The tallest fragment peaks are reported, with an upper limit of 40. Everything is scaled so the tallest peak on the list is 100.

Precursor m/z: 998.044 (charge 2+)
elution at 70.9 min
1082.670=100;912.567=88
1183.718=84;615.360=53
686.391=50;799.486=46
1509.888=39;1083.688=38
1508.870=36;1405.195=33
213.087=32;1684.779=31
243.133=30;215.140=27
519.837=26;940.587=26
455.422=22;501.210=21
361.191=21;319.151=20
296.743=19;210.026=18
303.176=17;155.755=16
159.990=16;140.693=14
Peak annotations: 303.176 y2, 615.360 y6, 686.391 y7, 799.486 y8, 912.567 y9, 1082.670 y11, 1183.718 y12, 1508.870 y15, 243.133 b2, 215.140 a2, 213.087 int. DP
First choice: LEEDPDLTGIILAAAGLQR [confident]
Intensity explained: 61%
Protein's organism: Gibberella zeae
Neutral mass: 1994.073 Da
Order not shown by the fragments: L1-E2, E3-D4, P5-L7, G9-I10, A14-L17, Q18-R19

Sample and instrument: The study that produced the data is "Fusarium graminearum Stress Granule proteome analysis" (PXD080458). The analysed material came from Fusarium graminearum. Recorded for this sample: extract: stress granule-enriched fraction. Protein digestion was performed with trypsin. The spectra were recorded on Q Exactive.